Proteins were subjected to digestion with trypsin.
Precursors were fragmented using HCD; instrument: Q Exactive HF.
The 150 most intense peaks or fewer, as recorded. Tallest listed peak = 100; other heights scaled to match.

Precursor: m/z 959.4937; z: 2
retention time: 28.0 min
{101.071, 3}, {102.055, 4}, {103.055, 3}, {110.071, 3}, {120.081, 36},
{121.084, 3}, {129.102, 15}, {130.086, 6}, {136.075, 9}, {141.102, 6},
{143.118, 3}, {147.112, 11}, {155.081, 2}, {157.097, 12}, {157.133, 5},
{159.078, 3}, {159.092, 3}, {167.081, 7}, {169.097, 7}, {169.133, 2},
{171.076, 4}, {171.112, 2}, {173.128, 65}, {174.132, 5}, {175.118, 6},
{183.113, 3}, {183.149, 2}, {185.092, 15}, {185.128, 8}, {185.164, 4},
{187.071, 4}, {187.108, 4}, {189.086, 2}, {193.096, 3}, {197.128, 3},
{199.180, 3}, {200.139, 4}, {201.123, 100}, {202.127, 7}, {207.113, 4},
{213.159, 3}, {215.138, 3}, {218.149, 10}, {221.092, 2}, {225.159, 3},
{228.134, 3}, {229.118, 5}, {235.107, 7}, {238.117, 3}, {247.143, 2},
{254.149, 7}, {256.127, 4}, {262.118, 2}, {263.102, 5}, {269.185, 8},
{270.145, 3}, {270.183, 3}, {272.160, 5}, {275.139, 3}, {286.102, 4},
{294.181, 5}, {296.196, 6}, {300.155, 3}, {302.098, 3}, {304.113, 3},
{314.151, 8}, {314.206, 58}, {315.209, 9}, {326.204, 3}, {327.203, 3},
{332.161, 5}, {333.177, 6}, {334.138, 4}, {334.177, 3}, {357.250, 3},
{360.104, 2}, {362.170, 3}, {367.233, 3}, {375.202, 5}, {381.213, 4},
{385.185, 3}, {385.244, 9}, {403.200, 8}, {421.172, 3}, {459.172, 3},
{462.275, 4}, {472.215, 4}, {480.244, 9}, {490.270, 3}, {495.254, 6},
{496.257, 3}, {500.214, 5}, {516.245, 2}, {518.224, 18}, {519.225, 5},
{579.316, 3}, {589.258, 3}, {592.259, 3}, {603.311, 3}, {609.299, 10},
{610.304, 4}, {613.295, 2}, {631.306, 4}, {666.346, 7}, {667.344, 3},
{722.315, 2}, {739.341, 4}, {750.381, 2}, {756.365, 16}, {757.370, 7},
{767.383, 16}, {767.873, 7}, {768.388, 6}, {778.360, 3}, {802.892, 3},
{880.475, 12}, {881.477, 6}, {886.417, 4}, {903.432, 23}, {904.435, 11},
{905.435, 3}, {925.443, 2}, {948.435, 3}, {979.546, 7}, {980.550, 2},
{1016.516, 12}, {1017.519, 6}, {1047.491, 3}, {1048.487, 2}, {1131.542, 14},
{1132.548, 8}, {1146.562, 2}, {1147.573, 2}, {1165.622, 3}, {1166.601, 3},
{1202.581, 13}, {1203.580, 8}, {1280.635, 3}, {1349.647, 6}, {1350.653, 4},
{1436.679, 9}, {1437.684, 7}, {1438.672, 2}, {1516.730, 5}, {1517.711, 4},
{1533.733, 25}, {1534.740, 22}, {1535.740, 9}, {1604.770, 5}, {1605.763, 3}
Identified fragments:
ion	m/z
y1	147.112
y2	294.181
y3	381.213
y4	495.254
y5	609.299
y6	756.365
y7	903.432
y8	1016.516
y9	1131.542
y10	1202.581
y11	1349.647
y12	1436.679
y13	1533.733
y14	1604.770
y14^2	802.892
b2	201.123
b3	314.206
b4	385.244
y1-18	129.102
y1-17	130.086
y6-17	739.341
b2-18	183.113
b3-18	296.196
b4-18	367.233
a2	173.128
a4	357.250
internal AP-28	141.102
internal IA-28	157.133
internal AD-28	159.078
internal PS-18	167.081
internal AP	169.097
internal PS	185.092
internal IA	185.128
internal AD	187.071
internal SF-28	207.113
internal DI	229.118
internal SF	235.107
internal APS-18	238.117
internal APS	256.127
internal FN	262.118
internal ADI	300.155
internal PSF-18	314.151
internal PSF	332.161
internal FAD	334.138
internal APSF	403.200
internal SFAD	421.172
internal PSFAD	518.224
internal PSFADI	631.306
imm(F)	120.081
imm(F)+i	121.084
a2+i	174.132
b2+i	202.127
b3+i	315.209
y4+i	496.257
internal PSFAD+i	519.225
y5+i	610.304
y6+i	757.370
y7+i	904.435
y7+2i	905.435
y8+i	1017.519
y9+i	1132.548
y10+i	1203.580
y11+i	1350.653
y12+i	1437.684
y13+i	1534.740
y13+2i	1535.740
y14+i	1605.763
Call: SIIAPSFADIFFNNSFK
Posterior probability: 90%
Also possible: none found
Modified residues: none
Molecular formula: C92H132N20O25
Bond coverage: 15 of 16
Probably co-isolated: GVLGYVEDDVVSTDFNGEVLTSVFDAK [z=3] - b2 157.097, y2 218.149, b3 270.183, b4 327.203, y3 333.177, y4 480.244, y5 579.316, y6 666.346, y8 880.475, y9 979.546, b10 1047.491, b11 1146.562